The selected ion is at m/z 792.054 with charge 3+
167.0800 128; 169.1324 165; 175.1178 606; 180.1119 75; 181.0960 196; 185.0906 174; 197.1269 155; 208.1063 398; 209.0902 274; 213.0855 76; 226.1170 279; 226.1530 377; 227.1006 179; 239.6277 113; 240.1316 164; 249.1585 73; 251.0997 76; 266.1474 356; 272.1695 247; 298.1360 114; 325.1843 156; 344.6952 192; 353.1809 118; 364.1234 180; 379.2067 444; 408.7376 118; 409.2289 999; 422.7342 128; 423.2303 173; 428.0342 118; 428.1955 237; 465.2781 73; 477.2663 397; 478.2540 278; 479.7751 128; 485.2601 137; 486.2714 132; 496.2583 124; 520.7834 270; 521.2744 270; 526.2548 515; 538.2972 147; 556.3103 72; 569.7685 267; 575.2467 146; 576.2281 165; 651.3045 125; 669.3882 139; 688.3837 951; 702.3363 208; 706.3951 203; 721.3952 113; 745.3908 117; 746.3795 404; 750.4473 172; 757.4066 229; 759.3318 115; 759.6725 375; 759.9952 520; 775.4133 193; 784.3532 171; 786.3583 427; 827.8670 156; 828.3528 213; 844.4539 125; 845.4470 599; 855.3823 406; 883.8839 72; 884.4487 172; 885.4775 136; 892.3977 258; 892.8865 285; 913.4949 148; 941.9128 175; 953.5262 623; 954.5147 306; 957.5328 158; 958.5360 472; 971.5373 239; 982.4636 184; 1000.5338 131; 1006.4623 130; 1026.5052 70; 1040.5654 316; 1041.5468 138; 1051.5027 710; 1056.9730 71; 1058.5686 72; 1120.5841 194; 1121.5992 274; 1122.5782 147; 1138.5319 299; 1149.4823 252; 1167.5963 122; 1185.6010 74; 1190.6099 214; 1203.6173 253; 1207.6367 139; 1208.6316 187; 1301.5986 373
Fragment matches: y1 = 175.12, y3 = 409.23, y4 = 576.23, y6 = 786.36, y9 = 1149.48, y9++ = 575.25, y17++ = 1026.51, b2 = 226.12, b5 = 538.30, y4-H3PO4 = 478.25, y4-H3PO4++ = 239.63, y6-H3PO4 = 688.38, y6-H3PO4++ = 344.70, y7-H3PO4 = 855.38, y7-H3PO4++ = 428.20, y9-H3PO4 = 1051.50, y9-H3PO4++ = 526.25, y10-H3PO4 = 1138.53, y10-H3PO4++ = 569.77, y11-H3PO4 = 1301.60, y11-H3PO4++ = 651.30, b2-H2O = 208.11, b2-NH3 = 209.09, b5-NH3 = 521.27, b7-H2O = 745.39, b7-NH3 = 746.38, b8-H2O = 844.45, b8-NH3 = 845.45, b8-H2O++ = 422.73, b8-NH3++ = 423.23, b9-H2O = 957.53, b9-NH3 = 958.54, b9-NH3++ = 479.78, b10-NH3 = 1121.60, b11-H2O = 1207.64, b11-NH3 = 1208.63, internal-SP-H2O = 167.08, internal-PV-CO = 169.13, internal-SP = 185.09, internal-PV = 197.13, internal-PK = 226.15, internal-YS = 251.10, internal-PQV = 325.18, internal-PVS(ph) = 364.12
Likeliest peptide: QPPKSPQVLYSPVS(ph)PLS(ph)PHR, probability 99%
PTMs: phosphorylation on S14 and phosphorylation on S17; Elemental formula: C101H162N28O34P2; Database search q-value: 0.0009; Stretches of unproven order: Q1-P2, K4-S5, P6-S11, P12-S14, P15-L16, P18-H19

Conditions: The study's record names Macaca mulatta and Rattus norvegicus. Conditions of this sample: material: dorsolateral prefrontal cortex; time: 25.3 years of age; age group: aged; extract: heat-stable fraction, TiO2 phosphopeptide enrichment. Enzymatic digestion was performed using trypsin. What were the spectra measured on? Q Exactive.